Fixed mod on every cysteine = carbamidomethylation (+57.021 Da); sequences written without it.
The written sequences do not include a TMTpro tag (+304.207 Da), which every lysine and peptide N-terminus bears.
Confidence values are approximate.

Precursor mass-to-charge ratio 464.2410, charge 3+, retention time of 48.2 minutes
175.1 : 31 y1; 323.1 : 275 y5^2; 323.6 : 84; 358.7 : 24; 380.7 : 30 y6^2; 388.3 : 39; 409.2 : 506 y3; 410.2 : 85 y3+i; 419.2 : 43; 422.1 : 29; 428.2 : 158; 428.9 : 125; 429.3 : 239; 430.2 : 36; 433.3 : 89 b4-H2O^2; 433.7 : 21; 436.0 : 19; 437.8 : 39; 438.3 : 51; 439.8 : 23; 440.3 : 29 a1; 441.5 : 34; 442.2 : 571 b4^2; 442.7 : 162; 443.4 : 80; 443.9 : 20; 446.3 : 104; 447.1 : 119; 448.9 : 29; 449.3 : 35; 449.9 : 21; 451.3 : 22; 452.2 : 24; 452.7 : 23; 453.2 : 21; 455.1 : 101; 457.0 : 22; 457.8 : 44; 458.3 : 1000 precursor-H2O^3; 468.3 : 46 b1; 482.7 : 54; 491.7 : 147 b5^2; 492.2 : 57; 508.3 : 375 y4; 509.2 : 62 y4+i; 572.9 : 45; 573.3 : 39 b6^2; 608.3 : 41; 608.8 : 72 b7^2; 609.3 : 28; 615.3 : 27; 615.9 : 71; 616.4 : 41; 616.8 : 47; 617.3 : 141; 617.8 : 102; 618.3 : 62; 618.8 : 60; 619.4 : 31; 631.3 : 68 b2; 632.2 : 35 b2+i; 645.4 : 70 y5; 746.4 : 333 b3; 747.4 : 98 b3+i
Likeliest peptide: YYDHVYAR (99%)
Matched intensity: 60%
Backbone bonds with an ion: 7 of 7
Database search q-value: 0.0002
Stretches of unproven order: none

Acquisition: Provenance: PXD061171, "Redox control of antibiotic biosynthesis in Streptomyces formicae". Organism of origin: Streptomyces formicae. Proteins were subjected to digestion with trypsin. Fragmentation: CID; instrument: Orbitrap Eclipse. Fragment tolerance: 0.5 m/z.